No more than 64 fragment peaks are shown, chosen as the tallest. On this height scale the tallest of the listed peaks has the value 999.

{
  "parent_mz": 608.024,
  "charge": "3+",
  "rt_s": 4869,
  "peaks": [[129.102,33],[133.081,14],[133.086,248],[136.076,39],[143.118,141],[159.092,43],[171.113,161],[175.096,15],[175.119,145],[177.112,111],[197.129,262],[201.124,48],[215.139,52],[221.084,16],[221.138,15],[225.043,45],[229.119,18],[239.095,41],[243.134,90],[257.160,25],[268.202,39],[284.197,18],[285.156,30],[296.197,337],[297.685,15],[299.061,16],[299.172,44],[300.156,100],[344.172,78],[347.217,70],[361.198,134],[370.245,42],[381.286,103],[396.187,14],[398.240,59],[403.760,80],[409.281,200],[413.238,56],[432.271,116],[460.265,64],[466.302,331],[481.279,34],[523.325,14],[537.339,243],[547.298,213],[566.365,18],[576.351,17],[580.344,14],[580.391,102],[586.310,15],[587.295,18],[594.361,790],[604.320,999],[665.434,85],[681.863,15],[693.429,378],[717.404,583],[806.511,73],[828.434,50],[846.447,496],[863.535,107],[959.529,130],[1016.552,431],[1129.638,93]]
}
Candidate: [Delta:H(2)C(2)]-LGVIGAGVIGLELGSVWR (85%); alternatively anything else (15%)
PTMs: an acetaldehyde adduct on the N-terminus
Theoretical neutral mass: 1821.0513 Da
Explained intensity: 85%
Cleavages seen: 16 of 17
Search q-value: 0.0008
Order not fixed by the main ion series: L1-G2
Fragment assignments: int. IG-CO at 143.118; W immonium at 159.092; int. IG at 171.113; y(1) at 175.119; b(2) at 197.129; int. LE-CO at 215.139; int. LE at 243.134; a(3) at 268.202; int. IGL at 284.197; int. GAGV at 285.156; b(3) at 296.197; int. IGAG at 299.172; int. GLE at 300.156; y(2)-NH3 at 344.172; y(2) at 361.198; a(4) at 381.286; b(4) at 409.281; int. IGLE at 413.238; y(3) at 460.265; b(5) at 466.302; b(6) at 537.339; y(4) at 547.298; a(7) at 566.365; b(7)-H2O at 576.351; y(5)-H2O at 586.310; y(5)-NH3 at 587.295; b(7) at 594.361; y(5) at 604.320; a(8) at 665.434; b(8) at 693.429; y(6) at 717.404; b(9) at 806.511; y(7)-H2O at 828.434; y(7) at 846.447; b(10) at 863.535; y(8) at 959.529; y(9) at 1016.552; y(10) at 1129.638

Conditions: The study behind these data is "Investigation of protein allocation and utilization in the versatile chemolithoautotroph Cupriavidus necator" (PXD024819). Sample: Cupriavidus necator H16. Conditions of this sample: strain: H16 (DSM 428); genome: GCA_000009285.2; material: whole cells; setting: chemostat steady state; medium: minimal medium, ammonium limitation (fructose carbon source); dilution rate: 0.25 per hour. Digestion enzyme: trypsin. Setup: Q Exactive HF, HCD.